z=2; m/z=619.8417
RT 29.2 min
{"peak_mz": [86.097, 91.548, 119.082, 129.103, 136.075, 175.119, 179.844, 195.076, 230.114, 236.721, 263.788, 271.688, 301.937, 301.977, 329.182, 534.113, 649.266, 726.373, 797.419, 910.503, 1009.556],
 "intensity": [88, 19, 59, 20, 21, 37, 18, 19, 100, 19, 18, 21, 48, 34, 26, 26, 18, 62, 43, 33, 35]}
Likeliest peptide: TQVLAPLPEDR (prob. 99%)
Mods: none
Calculated monoisotopic mass: 1237.6667 Da
Mass error: +1.8 ppm
Intensity explained: 56%
Backbone bonds with an ion: 5 of 10
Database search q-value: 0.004
Neutral mass: 1237.669 Da
Stretches of unproven order: T1-Q2, P6-D10
Peak identities: 86.097 immonium L/I | 175.119 y1 | 230.114 b2 | 329.182 b3 | 726.373 y6 | 797.419 y7 | 910.503 y8 | 1009.556 y9

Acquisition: The study's record names Hordeum vulgare and Rhizopus arrhizus. The sample was digested using trypsin. Instrument: Q Exactive HF (fragmentation by HCD).